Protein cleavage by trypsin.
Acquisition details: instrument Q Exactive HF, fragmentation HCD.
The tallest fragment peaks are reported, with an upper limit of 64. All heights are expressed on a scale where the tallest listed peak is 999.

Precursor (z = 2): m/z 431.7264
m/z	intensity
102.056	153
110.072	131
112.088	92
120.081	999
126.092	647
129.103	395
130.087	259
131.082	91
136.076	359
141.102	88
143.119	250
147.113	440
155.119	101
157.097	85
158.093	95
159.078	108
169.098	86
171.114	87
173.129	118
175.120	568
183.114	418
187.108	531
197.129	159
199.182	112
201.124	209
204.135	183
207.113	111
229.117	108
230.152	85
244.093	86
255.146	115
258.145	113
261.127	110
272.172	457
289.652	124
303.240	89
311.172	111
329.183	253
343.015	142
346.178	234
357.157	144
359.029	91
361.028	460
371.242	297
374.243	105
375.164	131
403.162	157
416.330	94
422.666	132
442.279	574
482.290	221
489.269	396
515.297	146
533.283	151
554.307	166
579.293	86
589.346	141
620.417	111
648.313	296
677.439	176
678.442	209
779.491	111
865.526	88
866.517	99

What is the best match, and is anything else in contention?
{"EGSFAVPR": "near certain"}

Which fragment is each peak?
102.056 a(1)+, 112.088 immonium R-NH3, 120.081 immonium F, 158.093 y(1)-NH3+, 159.078 a(2)+, 175.120 y(1)+, 255.146 y(2)-NH3+, 272.172 y(2)+, 371.242 y(3)+, 403.162 b(4)-H2O+, 442.279 y(4)+, 589.346 y(5)+

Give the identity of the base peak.
The identity of the m/z 120.081 peak is immonium F: the immonium ion of phenylalanine.